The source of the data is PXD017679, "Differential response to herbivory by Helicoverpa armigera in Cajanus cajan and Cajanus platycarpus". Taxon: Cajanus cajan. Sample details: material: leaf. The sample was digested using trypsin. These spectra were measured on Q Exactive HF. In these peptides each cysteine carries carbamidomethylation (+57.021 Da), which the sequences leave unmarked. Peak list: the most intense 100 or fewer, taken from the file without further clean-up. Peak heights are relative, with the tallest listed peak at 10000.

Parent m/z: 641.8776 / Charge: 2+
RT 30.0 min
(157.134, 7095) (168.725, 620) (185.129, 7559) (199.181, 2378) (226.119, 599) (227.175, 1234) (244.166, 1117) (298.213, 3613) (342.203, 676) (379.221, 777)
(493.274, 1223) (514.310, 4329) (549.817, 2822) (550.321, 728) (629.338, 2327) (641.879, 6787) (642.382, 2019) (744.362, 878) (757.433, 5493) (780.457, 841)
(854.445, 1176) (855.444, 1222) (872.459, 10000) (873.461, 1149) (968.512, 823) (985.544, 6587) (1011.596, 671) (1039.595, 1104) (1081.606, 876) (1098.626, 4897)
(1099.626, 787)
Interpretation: AILIDKDRNPK
Est. probability: 99%
Alternatives: -
Theoretical neutral mass: 1281.7405 Da
Precursor error: +0.1 ppm
Backbone bonds with an ion: 7 of 10
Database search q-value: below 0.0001
Organism: Cajanus cajan
Precursor neutral mass: 1281.741 Da
Order not shown by the fragments: A1-I2, R8-N9, P10-K11
Peaks accounted for: 244.166 is y2, 514.310 is y4, 629.338 is y5, 757.433 is y6, 379.221 is y6^2+, 872.459 is y7, 985.544 is y8, 493.274 is y8^2+, 1098.626 is y9, 549.817 is y9^2+, 185.129 is b2, 298.213 is b3, 1039.595 is b9, 854.445 is y7-18, 968.512 is y8-17, 1081.606 is y9-17, 157.134 is a2, 1011.596 is a9, 641.879 is p^2+, 199.181 is int IL-28, 227.175 is int IL, 342.203 is int LID, 550.321 is y9^2+ 13C, 642.382 is p^2+ 13C, 855.444 is y7-18 13C, 873.461 is y7 13C, 1099.626 is y9 13C